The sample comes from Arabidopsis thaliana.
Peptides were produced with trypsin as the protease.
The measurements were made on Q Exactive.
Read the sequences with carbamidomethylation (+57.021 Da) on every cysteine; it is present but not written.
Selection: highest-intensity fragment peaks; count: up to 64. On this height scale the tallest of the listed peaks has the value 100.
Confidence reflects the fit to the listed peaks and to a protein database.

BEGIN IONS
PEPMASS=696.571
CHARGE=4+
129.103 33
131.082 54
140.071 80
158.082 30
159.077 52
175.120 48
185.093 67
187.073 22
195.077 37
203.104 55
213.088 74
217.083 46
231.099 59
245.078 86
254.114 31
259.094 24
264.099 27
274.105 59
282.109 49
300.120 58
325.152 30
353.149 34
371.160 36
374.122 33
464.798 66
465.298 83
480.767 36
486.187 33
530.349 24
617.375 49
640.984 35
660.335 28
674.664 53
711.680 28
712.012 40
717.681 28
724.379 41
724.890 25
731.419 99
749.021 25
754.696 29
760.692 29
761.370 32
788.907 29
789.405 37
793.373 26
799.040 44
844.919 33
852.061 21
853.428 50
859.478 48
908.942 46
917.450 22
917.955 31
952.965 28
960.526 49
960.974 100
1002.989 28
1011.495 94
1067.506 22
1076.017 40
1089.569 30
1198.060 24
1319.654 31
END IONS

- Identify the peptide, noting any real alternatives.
  ETSADEETSQEEKTEETQNSNLKR
Probability: 99%

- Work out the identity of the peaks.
  131.082 [int SA-CO] | 159.077 [int SA] | 175.120 [y1] | 187.073 [int AD] | 203.104 [a2] | 213.088 [b2-H2O] | 217.083 [int DE-CO] | 231.099 [b2] | 245.078 [int DE] | 259.094 [int EE] | 274.105 [int SAD] | 300.120 [b3-H2O] | 371.160 [b4-H2O] | 374.122 [int DEE] | 480.767 [y8++] | 486.187 [b5-H2O] | 530.349 [y4] | 617.375 [y5] | 640.984 [y16+++] | 660.335 [y11++] | 674.664 [y17+++] | 717.681 [y18+++] | 724.379 [y12++] | 731.419 [y6] | 760.692 [y19+++] | 788.907 [y13++] | 789.405 [y13++ isotope] | 799.040 [y20+++] | 844.919 [y14-NH3++] | 853.428 [y14++] | 859.478 [y7] | 908.942 [y15-NH3++] | 917.450 [y15++] | 917.955 [y15++ isotope] | 960.526 [y8] | 960.974 [y16++] | 1002.989 [y17-NH3++] | 1011.495 [y17++] | 1067.506 [y18-NH3++] | 1076.017 [y18++] | 1089.569 [y9] | 1198.060 [y20++] | 1319.654 [y11]

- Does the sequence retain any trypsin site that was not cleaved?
  2; cleavage was missed after K13 and K23.

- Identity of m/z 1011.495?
  Peak at m/z 1011.495, assigned y17++: the last 17 residues (TSQEEKTEETQNSNLKR), charge 2+.

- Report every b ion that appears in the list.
  b2.